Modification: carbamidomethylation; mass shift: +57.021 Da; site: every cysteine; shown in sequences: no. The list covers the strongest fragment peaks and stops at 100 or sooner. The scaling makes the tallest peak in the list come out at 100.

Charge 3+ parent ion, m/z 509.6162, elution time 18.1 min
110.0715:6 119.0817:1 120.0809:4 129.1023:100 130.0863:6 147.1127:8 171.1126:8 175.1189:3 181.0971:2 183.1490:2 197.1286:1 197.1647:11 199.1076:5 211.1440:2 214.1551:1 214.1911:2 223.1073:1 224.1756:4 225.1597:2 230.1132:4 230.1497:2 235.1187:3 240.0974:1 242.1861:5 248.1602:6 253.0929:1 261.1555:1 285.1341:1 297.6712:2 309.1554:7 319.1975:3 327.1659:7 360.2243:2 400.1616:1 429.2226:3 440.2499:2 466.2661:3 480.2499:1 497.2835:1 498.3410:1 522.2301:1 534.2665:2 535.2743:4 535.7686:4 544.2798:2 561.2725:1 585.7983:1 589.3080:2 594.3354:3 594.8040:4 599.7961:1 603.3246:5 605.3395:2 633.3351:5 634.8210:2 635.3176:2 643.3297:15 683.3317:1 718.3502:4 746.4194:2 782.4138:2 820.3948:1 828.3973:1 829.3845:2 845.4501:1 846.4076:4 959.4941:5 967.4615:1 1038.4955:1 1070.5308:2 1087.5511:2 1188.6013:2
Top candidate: KIPTQLQDHFATK
Confidence: 99%
Modified residues: none; Elemental formula: C69H111N19O20; Mass error: +1.0 ppm; Bonds covered: 11 of 12; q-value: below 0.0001; From protein: ParA chromosome partitioning protein (VSAL_I0058, B6EP07); Residues: 195-207
Assignments:
ion	m/z
y1-H2O+	129.1023
y11++	643.3297
y1+	147.1127
int(PTQ-H2O)	309.1554
int(PTQ)	327.1659
imm(H)	110.0715
y2+	248.1602
y1-NH3+	130.0863
y8+	959.4941
y5+	603.3246
b2+	242.1861
y10++	594.8040
imm(F)	120.0809
y9-NH3++	535.7686
y7+	846.4076
b2-H2O+	224.1756
y9-H2O++	535.2743
y6+	718.3502
y3+	319.1975
y4+	466.2661
y11+++	429.2226
y11-NH3++ M+1	635.3176
y11-NH3++	634.8210
y9+	1087.5511
b2-NH3+	225.1597
int(IPTQ)	440.2499
y9-NH3+	1070.5308
y9++	544.2798
y2-H2O+	230.1497
a2+	214.1911
y10+	1188.6013
y7-NH3+	829.3845
y10-H2O++	585.7983
y8++	480.2499
int(PTQLQD)	683.3317
y7-H2O+	828.3973
int(DHF)	400.1616

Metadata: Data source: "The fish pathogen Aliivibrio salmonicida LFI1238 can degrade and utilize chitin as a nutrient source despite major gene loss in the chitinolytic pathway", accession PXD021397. organism=Aliivibrio salmonicida LFI1238. Sample details: strain: LFI1238; medium: minimal medium with 1% beta-chitin as sole carbon source; time: mid-exponential phase. Protein digestion was performed with trypsin. Note that the data were acquired on Q Exactive with HCD fragmentation.